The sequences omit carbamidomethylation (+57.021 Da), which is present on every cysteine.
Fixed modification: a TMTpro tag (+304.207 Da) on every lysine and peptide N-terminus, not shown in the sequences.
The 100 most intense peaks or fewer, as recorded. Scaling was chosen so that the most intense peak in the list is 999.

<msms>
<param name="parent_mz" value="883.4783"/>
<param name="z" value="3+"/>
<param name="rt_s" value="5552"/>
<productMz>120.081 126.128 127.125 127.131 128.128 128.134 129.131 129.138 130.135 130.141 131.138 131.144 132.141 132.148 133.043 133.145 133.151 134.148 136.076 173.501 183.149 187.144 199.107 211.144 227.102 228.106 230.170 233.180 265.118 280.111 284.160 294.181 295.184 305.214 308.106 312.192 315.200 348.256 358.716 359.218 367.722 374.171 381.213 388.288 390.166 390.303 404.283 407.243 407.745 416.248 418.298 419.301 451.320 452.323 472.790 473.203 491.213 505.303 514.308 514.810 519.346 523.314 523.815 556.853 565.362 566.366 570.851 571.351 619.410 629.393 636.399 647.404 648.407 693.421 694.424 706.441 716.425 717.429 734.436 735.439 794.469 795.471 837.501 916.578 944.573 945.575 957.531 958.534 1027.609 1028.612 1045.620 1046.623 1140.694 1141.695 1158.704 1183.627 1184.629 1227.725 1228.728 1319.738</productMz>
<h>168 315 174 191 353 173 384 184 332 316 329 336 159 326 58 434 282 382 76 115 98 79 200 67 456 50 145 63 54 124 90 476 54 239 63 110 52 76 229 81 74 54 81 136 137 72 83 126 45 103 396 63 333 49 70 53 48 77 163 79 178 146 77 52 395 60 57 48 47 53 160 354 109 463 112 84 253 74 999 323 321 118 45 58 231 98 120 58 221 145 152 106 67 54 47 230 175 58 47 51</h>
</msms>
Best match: ITQSPLTICFPEYTGANK
P(correct): 0.99
PTMs: only the fixed ones; Bond coverage: 14 of 17; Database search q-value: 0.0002
Peak assignments: 451.320 -> y1 | 565.362 -> y2 | 636.399 -> y3 | 693.421 -> y4 | 794.469 -> y5 | 957.531 -> y6 | 1183.627 -> y8 | 418.298 -> b1 | 519.346 -> b2 | 647.404 -> b3 | 734.436 -> b4 | 944.573 -> b6 | 1045.620 -> b7 | 1158.704 -> b8 | 629.393 -> b3-H2O | 716.425 -> b4-H2O | 1027.609 -> b7-H2O | 1140.694 -> b8-H2O | 390.303 -> a1 | 619.410 -> a3 | 706.441 -> a4 | 916.578 -> a6 | 183.149 -> internal PL-CO | 199.107 -> internal PE-CO | 211.144 -> internal PL | 227.102 -> internal PE | 265.118 -> internal YT | 280.111 -> internal CF-CO | 294.181 -> internal PLT-H2O | 308.106 -> internal CF | 312.192 -> internal PLT | 374.171 -> internal FPE | 390.166 -> internal PEY | 491.213 -> internal PEYT | 120.081 -> Imm-F | 133.043 -> Imm-C(cam) | 136.076 -> Imm-Y | 305.214 -> whole tag | 126.128 -> reporter ion | 127.125 -> reporter ion | 127.131 -> reporter ion | 128.128 -> reporter ion | 128.134 -> reporter ion | 129.131 -> reporter ion | 129.138 -> reporter ion | 130.135 -> reporter ion | 130.141 -> reporter ion | 131.138 -> reporter ion | 131.144 -> reporter ion | 132.141 -> reporter ion | 132.148 -> reporter ion | 133.145 -> reporter ion | 133.151 -> reporter ion | 134.148 -> reporter ion | 228.106 -> internal PE iso1 | 295.184 -> internal PLT-H2O iso1 | 419.301 -> b1 iso1 | 452.323 -> y1 iso1 | 566.366 -> y2 iso1 | 648.407 -> b3 iso1 | 694.424 -> y4 iso1 | 717.429 -> b4-H2O iso1 | 735.439 -> b4 iso1 | 795.471 -> y5 iso1 | 945.575 -> b6 iso1 | 958.534 -> y6 iso1 | 1028.612 -> b7-H2O iso1 | 1046.623 -> b7 iso1 | 1141.695 -> b8-H2O iso1 | 1184.629 -> y8 iso1

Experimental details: Sample source (organism): Rattus norvegicus. Conditions of this sample: material: whole brain. Digested with trypsin. Data were collected with HCD fragmentation on Orbitrap Fusion.